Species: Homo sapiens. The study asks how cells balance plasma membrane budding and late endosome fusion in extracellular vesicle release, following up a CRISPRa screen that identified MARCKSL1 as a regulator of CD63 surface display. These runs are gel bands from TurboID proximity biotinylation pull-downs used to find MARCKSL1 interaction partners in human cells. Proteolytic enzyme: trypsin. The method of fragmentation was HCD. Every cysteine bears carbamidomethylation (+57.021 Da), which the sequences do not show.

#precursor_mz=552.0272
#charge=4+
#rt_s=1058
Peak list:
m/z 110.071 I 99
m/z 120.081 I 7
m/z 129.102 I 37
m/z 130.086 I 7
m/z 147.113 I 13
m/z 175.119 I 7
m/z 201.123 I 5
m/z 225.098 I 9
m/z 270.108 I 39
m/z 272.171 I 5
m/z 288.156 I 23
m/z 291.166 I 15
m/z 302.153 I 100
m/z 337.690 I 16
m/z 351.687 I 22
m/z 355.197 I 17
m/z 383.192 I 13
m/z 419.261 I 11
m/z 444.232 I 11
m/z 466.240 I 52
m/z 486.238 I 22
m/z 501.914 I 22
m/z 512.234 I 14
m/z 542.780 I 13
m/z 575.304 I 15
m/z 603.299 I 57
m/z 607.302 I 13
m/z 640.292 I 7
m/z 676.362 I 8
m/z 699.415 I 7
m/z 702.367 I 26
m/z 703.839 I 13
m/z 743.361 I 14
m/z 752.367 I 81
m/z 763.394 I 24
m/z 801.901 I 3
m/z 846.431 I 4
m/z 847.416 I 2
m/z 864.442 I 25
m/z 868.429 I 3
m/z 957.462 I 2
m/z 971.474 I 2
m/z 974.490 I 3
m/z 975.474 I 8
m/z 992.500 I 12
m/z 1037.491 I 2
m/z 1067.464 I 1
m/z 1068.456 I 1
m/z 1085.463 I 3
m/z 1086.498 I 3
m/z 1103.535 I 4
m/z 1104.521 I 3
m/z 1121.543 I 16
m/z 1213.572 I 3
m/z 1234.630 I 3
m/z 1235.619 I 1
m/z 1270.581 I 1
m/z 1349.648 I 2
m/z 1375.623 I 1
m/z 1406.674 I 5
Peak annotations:
y1	147.113
y3	291.166
y4	419.261
y6	676.362
y7	763.394
y8	864.442
y9	992.500
y10	1121.543
y11	1234.630
y12	1349.648
y13	1406.674
y13++	703.839
y14++	752.367
y14+++	501.914
y15++	801.901
b2	225.098
b4	466.240
b5	603.299
b5++	302.153
b6	702.367
b6++	351.687
b9	971.474
b9++	486.238
b10++	542.780
b11++	607.302
y1-H2O	129.102
y1-NH3	130.086
y8-H2O	846.431
y8-NH3	847.416
y9-H2O	974.490
y9-NH3	975.474
y10-H2O	1103.535
y10-NH3	1104.521
y14-H2O++	743.361
a5	575.304
internal SI	201.123
internal PGD	270.108
internal PGDI	383.192
internal PGDIE	512.234
internal PGDIEQ	640.292
Imm-H	110.071
Proposed peptide: HSIQHVPGDIEQTSQEKGSK (confidence 0.99)
Modifications: none | Elemental formula: C92H149N29O34 | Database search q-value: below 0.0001 | Order taken from the database: H1-S2, I3-Q4, Q15-E16, G18-S19